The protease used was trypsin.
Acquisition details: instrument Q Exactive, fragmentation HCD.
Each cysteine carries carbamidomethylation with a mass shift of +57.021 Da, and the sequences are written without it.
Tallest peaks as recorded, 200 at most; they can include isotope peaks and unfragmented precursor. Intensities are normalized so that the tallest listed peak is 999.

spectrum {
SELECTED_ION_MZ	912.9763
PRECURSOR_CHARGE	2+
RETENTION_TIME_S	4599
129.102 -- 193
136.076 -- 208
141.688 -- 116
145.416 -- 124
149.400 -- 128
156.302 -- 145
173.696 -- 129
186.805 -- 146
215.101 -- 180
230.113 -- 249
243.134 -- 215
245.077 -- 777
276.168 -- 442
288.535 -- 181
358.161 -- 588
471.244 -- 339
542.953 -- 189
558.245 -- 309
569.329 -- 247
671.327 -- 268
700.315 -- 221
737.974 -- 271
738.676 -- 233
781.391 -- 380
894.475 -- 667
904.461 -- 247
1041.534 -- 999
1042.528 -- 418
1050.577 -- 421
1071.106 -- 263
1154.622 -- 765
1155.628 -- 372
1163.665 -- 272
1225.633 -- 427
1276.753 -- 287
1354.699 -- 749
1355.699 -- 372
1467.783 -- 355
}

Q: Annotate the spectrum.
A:
Imm-Y: 136.076
int(EI): 243.134
b2: 245.077
y2: 276.168
b3: 358.161
b4: 471.244
b6: 671.327
y6: 781.391
y7: 894.475
parent-NH3(2+): 904.461
y8: 1041.534
y8 13C: 1042.528
y9: 1154.622
y9 13C: 1155.628
y11: 1354.699
y11 13C: 1355.699
y12: 1467.783

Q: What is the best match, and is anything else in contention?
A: DEIIEALFLNYIDTR, probability 99%

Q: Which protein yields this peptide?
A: Uncharacterized protein (ANACAC_01783, B0MDZ0, Anaerostipes caccae), residues 68 to 82.

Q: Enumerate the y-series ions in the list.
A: y2, y6, y7, y8, y9, y11 and y12.